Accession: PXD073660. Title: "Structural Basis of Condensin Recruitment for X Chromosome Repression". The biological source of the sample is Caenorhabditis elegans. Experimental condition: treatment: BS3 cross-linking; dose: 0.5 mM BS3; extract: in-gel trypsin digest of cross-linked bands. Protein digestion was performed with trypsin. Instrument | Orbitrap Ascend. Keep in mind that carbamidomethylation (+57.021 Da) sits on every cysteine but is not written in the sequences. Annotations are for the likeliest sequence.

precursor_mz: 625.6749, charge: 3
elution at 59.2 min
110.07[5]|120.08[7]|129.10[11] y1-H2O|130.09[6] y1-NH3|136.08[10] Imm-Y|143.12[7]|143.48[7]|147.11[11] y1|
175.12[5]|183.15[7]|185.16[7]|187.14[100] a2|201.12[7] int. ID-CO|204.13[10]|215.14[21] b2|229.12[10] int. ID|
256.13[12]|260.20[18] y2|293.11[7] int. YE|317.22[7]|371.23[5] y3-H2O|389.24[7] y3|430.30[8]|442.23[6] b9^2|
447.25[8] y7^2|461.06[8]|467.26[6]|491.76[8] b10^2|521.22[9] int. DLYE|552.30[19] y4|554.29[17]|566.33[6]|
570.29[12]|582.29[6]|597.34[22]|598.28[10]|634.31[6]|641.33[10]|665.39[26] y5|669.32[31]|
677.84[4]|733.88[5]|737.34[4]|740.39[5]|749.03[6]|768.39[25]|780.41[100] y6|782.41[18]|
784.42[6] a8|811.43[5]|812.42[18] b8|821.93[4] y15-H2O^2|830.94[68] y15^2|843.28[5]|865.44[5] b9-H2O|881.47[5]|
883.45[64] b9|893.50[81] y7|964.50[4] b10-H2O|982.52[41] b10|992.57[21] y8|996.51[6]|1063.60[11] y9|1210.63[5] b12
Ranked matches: {"TIS[-18.0106]DKDGIAVIDLYELK": "long shot, 30%", "TISDKD[-18.0106]GIAVIDLYELK": "long shot, 30%", "TISD[-18.0106]KDGIAVIDLYELK": "long shot, 30%"}
Protein's organism: Caenorhabditis elegans; Neutral mass: 1874.003 Da